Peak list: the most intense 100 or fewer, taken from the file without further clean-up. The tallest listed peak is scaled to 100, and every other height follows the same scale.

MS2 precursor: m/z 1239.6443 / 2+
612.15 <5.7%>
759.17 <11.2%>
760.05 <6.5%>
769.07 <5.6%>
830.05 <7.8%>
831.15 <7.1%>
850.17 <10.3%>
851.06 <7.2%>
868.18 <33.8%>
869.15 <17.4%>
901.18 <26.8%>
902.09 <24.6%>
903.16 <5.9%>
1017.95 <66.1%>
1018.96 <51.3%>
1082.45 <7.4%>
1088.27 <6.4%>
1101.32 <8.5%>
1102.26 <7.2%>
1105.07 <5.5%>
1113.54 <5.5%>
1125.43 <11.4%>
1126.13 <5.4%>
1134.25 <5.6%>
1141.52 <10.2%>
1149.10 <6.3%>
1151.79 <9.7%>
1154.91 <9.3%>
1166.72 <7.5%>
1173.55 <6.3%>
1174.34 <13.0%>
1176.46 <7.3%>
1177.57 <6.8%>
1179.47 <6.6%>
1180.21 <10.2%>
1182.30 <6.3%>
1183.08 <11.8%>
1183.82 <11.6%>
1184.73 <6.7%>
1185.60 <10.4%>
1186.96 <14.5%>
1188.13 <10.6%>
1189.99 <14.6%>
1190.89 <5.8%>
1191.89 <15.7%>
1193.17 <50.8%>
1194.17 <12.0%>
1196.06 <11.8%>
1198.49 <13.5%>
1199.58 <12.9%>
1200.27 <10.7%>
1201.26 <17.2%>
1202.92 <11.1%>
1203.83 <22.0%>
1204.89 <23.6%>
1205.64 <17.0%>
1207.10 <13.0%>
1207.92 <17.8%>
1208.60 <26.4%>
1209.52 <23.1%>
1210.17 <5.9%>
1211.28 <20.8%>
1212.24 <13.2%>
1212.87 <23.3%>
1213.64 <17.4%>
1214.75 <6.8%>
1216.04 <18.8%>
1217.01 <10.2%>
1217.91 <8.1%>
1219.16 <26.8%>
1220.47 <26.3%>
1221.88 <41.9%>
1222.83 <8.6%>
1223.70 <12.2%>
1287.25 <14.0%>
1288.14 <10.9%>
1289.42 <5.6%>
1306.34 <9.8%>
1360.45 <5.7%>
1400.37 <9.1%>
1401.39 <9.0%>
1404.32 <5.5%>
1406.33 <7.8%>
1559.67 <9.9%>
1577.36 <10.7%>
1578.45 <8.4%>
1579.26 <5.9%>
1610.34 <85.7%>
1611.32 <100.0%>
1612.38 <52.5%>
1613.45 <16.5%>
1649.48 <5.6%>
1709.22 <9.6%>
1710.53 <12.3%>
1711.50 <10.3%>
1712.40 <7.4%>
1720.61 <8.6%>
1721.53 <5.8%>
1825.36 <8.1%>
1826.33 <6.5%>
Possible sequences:
#1 DLSQPIDVPLLDATVAAFYGTGSK, probability 0.99
PTMs: none
Elemental formula: C112H176N26O37
Calculated monoisotopic mass: 2477.2690 Da
Explained intensity: 21%
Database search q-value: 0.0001
Neutral mass: 2477.274 Da
Explained peaks:
y6: 612.15
y7 +F: 759.17
y8 +A: 830.05
y9 +A: 901.18
y11 +TV: 1101.32
y13 +DA: 1287.25
y14 +L: 1400.37
y20^2+: 1017.95
y22^2+ +SQ: 1125.43
b7: 769.07
b8 +V: 868.18
b12: 1306.34
b8-18: 850.17
b11-18: 1173.55
b11-17: 1174.34
b12-17: 1289.42
b13-17: 1360.45
b15-18: 1559.67
y7 M+1: 760.05
b8-18 M+1: 851.06
b8 M+1: 869.15
y11 M+1: 1102.26
y13 M+1: 1288.14
y14 M+1: 1401.39

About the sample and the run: Digestion enzyme: trypsin. Precursor fragmentation: CID. The fragment scans are low resolution (about ±0.5 m/z).